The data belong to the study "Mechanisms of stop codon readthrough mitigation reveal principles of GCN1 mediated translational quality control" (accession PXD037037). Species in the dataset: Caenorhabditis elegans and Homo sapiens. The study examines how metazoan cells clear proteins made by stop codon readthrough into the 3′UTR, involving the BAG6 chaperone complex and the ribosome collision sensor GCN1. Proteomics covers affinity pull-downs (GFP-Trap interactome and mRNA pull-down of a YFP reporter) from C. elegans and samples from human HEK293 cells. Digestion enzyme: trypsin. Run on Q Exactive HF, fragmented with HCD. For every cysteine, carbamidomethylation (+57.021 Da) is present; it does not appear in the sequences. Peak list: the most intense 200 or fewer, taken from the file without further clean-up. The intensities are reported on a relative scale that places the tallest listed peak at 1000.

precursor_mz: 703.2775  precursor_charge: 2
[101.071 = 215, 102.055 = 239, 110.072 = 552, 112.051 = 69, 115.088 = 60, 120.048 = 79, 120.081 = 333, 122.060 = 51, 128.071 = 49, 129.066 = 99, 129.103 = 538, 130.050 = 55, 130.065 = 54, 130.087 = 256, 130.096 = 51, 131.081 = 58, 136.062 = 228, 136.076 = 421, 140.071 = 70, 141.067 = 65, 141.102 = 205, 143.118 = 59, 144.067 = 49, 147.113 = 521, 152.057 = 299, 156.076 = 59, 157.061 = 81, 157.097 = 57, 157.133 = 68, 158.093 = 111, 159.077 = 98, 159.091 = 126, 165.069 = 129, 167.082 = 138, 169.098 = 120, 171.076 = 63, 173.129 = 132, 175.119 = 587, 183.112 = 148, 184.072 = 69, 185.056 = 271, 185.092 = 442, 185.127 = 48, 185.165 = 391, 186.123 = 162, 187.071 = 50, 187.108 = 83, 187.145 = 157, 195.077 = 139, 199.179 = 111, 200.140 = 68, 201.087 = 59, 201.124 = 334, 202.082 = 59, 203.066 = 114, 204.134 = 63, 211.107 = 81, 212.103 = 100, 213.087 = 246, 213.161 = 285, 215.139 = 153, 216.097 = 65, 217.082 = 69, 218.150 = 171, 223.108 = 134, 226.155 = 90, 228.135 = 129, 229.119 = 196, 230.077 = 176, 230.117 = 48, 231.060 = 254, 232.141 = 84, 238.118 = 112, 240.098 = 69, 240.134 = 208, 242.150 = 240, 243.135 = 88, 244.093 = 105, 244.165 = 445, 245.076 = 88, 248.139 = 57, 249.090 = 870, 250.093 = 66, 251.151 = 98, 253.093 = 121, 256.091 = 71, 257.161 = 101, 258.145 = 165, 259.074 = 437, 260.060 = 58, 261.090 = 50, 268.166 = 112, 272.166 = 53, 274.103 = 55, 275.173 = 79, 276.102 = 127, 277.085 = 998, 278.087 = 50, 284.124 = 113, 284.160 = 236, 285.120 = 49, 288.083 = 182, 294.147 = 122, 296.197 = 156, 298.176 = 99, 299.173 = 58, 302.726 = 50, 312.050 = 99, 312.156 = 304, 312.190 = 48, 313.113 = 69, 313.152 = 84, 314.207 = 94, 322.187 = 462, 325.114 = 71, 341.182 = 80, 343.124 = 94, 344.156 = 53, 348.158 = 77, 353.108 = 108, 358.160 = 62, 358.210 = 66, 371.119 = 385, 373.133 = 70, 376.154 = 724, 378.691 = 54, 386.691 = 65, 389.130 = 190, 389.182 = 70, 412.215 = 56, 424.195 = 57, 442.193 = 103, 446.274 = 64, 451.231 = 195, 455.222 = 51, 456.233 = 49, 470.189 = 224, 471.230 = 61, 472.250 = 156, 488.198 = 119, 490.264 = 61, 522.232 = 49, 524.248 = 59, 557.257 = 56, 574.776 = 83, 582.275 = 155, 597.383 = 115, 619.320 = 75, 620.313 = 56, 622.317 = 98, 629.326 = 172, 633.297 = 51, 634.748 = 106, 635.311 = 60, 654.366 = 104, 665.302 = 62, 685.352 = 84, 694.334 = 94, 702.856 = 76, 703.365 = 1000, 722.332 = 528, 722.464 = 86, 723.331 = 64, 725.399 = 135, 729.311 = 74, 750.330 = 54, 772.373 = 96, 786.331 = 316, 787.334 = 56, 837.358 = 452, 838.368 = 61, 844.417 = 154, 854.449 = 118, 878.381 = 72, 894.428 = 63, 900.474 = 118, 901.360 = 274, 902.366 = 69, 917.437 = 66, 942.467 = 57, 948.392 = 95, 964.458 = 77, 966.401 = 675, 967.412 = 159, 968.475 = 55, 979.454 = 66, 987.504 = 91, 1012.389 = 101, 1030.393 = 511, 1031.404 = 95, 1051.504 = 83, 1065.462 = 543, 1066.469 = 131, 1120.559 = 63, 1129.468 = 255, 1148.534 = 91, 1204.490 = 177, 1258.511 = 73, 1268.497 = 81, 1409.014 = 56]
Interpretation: M(+15.99)EVEDGM(+15.99)MEFR
Estimated confidence: highly likely, 90%
Other contenders: M(+15.99)EVEDGMM(+15.99)EFR [less likely, 5%]
Mods: oxidation on M1 and oxidation on M7
Precursor mass error: +3.2 ppm
Explained intensity: 34%
Cleavages seen: 10 of 10
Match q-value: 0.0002
Protein's organism: Caenorhabditis elegans
Stretches of unproven order: none
Fragment matches for the first candidate:
175.119: y1
322.187: y2
451.231: y3
582.275: y4
729.311: y5
786.331: y6
901.360: y7
1030.393: y8
1129.468: y9
1258.511: y10
277.085: b2
376.154: b3
158.093: y1-NH3
722.332: y6-CH4SO
837.358: y7-CH4SO
966.401: y8-CH4SO
1012.389: y8-H2O
1065.462: y9-CH4SO
213.087: b2-CH4SO
259.074: b2-H2O
312.156: b3-CH4SO
120.048: a1
249.090: a2
348.158: a3
358.160: int. EVE
102.055: imm E
120.081: imm F
250.093: a2 13C
278.087: b2 13C
723.331: y6-CH4SO 13C
787.334: y6 13C
838.368: y7-CH4SO 13C
902.366: y7 13C
967.412: y8-CH4SO 13C
1031.404: y8 13C
1066.469: y9-CH4SO 13C